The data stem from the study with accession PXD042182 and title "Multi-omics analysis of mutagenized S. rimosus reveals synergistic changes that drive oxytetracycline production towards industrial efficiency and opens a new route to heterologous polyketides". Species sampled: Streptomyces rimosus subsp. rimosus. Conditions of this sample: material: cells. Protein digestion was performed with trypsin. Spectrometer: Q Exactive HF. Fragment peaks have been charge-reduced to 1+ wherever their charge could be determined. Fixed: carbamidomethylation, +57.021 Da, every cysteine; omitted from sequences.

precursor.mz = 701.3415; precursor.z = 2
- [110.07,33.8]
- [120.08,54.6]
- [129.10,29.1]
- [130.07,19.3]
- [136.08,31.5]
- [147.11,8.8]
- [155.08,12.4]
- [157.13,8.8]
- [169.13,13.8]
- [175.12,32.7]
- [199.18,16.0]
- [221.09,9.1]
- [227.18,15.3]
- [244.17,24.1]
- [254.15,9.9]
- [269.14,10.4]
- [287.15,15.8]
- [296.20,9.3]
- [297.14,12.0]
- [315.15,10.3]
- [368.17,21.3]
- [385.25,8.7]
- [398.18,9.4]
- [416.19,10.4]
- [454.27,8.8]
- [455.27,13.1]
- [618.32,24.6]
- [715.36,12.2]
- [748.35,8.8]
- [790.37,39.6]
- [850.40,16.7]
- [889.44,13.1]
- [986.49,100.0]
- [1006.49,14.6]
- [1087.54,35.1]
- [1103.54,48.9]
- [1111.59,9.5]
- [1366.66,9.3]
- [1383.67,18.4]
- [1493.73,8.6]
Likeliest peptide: QWTPVGDLSGGER
P(correct): 99%
Mods: none
Formula: C60H92N18O21
Monoisotopic mass: 1400.6684 Da
Precursor error: +0.0 ppm
Bonds covered: 6 of 12
Protein match: ABC transporter ATP-binding protein (SRIMR7_24375, A0ABY3Z4V0)
Protein positions: 412-424
Order taken from the database: Q1-W2, G6-D7, L8-E12
Labelled peaks: y1 = 175.12; y6 = 618.32; y8 = 790.37; y9 = 889.44; y10 = 986.49; y11 = 1087.54; b2 = 315.15; b3 = 416.19; b2-H2O = 297.14; b3-H2O = 398.18; a2 = 287.15; PVG internal = 254.15